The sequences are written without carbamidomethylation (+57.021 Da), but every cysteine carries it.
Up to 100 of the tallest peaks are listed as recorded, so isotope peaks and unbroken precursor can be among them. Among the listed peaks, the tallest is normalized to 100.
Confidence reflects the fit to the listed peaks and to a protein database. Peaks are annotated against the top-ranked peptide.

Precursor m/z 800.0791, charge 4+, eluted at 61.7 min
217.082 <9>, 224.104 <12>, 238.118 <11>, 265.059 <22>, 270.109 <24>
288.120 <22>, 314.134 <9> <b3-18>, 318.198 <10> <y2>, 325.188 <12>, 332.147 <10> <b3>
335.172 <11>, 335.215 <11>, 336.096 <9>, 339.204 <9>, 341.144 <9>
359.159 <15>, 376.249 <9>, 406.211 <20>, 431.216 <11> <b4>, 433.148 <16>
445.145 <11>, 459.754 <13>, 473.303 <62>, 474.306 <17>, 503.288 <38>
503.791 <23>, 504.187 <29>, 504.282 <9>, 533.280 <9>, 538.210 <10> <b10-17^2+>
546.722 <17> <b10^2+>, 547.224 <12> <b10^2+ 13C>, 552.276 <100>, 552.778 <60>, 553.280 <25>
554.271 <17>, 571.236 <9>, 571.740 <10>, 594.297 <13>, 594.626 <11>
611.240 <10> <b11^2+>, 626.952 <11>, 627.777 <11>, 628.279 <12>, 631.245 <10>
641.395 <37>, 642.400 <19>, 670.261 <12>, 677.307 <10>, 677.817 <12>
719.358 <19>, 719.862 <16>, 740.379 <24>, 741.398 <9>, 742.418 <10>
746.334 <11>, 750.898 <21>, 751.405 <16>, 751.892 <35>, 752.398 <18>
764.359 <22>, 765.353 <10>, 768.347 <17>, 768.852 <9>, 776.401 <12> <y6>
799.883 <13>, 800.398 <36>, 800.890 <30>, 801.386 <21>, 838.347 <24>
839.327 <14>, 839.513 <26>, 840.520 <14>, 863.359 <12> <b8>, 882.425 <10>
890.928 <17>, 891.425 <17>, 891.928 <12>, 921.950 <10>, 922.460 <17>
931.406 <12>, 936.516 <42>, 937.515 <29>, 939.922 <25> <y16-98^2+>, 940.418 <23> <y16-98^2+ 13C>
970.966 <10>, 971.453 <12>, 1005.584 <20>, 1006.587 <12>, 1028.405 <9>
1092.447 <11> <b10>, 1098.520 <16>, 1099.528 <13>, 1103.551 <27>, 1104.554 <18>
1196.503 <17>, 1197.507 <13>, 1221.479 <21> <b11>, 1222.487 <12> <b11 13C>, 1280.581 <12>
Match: GHHVTDSENDEPLNLNAS[+79.9663]DS[+79.9663]ESEELHR[+6.0201]
How sure: strong
Other contenders: GHHVTDSENDEPLNLNAS[+79.9663]DSES[+79.9663]EELHR[+6.0201], very weak
Modifications: phosphorylation on S18, phosphorylation on S20 and a heavy SILAC label on R27
Molecular formula: C116[13C]6H189N39O58P2
Monoisotopic mass: 3196.2715 Da
Error: +4.9 ppm
Matched intensity: 12%
Cleavages seen: 7 of 26
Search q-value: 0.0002
Species: Homo sapiens
Precursor neutral mass: 3196.287 Da

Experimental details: Organism: Homo sapiens. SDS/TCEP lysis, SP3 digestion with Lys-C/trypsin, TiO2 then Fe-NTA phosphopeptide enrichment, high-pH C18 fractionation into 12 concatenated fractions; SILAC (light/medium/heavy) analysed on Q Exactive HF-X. Sample conditions: strain: Jurkat (CD22BBz CAR clone) co-incubated with NALM6; material: cells; time: 15 min co-incubation; extract: phosphopeptides (TiO2 and Fe-NTA enrichment); fraction: high pH fraction 11. Protein cleavage by trypsin. Data were collected with HCD fragmentation on Q Exactive HF-X.